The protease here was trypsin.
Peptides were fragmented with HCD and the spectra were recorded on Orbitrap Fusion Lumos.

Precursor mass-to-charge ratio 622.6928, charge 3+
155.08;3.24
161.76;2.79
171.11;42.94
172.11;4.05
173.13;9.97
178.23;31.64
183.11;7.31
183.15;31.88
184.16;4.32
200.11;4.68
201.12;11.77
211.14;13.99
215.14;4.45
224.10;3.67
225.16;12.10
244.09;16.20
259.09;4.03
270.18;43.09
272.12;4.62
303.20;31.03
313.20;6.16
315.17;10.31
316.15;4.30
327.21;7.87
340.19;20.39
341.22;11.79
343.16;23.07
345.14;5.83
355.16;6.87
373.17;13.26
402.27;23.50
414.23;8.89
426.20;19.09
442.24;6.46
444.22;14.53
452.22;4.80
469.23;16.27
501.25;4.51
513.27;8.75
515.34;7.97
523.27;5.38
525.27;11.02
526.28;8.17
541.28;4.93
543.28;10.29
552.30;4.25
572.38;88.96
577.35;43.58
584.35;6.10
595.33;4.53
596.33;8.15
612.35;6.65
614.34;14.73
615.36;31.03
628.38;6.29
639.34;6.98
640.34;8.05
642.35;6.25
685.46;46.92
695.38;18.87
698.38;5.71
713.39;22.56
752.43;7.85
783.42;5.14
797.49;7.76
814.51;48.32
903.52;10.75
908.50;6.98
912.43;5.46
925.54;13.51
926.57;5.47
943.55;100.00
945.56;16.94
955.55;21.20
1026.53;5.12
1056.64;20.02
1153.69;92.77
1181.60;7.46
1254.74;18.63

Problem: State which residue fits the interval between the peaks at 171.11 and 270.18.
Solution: A residue mass of 99.07, that of valine (V), matches the observed gap of 99.07.

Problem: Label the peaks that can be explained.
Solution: 303.20 -> y3 +GVK, 402.27 -> y4 +V, 572.38 -> y6 +GL, 685.46 -> y7 +I, 814.51 -> y8 +E, 943.55 -> y9 +E, 1056.64 -> y10 +I, 1153.69 -> y11 +P, 577.35 -> y11++, 1254.74 -> y12 +T, 171.11 -> b2 +GI, 270.18 -> b3 +V, 341.22 -> b4 +A, 513.27 -> b6 +GD, 713.39 -> b8 +VT, 1181.60 -> b12, 797.49 -> y8-NH3, 925.54 -> y9-H2O, 695.38 -> b8-H2O, 173.13 -> internal VT-CO, 183.11 -> internal VT-H2O, 201.12 -> internal VT, 244.09 -> internal AGD, 316.15 -> internal DVT, 340.19 -> internal PIE, 343.16 -> internal VAGD, 373.17 -> internal GDVT, 469.23 -> internal PIEE

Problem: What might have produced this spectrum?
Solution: GIVAGDVTPIEEIGLVGVK
Confidence: 99%

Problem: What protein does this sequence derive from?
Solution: Allophycocyanin alpha chain (apcA, P59856, Pyropia yezoensis), residues 95 to 113 (other genes whose proteins hold it: 1).